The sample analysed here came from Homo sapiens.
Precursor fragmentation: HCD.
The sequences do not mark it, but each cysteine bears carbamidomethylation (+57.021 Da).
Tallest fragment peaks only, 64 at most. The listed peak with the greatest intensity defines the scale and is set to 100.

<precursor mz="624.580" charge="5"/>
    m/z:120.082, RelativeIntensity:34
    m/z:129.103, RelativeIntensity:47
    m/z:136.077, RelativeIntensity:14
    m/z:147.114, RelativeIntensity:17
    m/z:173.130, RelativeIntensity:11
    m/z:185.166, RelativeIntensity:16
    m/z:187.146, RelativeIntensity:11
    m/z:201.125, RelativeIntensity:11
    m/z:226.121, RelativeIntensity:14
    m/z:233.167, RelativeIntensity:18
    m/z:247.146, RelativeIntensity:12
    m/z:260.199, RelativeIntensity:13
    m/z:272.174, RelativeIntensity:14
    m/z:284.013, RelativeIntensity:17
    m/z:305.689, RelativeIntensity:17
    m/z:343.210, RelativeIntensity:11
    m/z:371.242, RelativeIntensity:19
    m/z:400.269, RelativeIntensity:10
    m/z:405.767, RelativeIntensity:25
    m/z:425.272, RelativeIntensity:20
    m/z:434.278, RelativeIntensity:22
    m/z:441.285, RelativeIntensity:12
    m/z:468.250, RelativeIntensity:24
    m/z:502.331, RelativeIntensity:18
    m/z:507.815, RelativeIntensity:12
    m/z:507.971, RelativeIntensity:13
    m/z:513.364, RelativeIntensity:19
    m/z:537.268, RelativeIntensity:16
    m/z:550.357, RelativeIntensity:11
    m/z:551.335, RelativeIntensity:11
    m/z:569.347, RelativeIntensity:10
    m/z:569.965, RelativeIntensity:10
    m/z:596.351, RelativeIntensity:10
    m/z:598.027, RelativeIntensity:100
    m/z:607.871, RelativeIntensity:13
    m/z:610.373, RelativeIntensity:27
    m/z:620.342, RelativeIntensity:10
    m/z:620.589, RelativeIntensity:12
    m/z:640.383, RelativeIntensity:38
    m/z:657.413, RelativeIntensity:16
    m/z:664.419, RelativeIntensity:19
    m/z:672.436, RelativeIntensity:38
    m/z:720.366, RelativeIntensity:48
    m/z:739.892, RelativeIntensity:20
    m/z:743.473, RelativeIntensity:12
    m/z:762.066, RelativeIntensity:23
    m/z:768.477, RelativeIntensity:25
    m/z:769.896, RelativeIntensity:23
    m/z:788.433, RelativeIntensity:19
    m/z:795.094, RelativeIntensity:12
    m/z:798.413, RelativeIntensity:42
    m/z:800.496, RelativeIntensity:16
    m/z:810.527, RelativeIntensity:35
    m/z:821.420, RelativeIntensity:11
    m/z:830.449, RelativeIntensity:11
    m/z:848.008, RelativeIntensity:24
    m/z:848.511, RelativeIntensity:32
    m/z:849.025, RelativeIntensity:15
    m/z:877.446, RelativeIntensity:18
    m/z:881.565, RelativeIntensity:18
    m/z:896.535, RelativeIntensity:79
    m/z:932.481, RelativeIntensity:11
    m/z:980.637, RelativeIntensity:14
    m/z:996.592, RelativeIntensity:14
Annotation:
  120.082 imm F
  173.130 int. IS-CO
  201.125 int. IS
  247.146 int. VF
  272.174 y_2
  371.242 b_3
  400.269 y_3
  405.767 y_7++
  425.272 b_8-H2O++
  434.278 b_8++
  441.285 y_8++
  507.815 b_9++
  537.268 int. PPNLD
  551.335 b_5-H2O
  569.347 b_5
  598.027 y_16+++
  607.871 b_11++
  640.383 b_6
  664.419 b_12++
  768.477 b_7
  810.527 y_7
  848.008 y_15++
  848.511 y_15++ isotope
  881.565 y_8
  896.535 y_16++
  980.637 y_9
  996.592 y_18++
Putative peptide: RTLPTAKVFISLPPNLDFKVAPSILKPR
ID confidence: near certain, 99%
Lower-ranked matches: none found
Mods: none
Chemical formula: C147H244N38O36
Matched intensity: 49%
Protein: Tubulin monoglycylase TTLL3 (TTLL3, Q9Y4R7)
Measured neutral mass: 3117.864 Da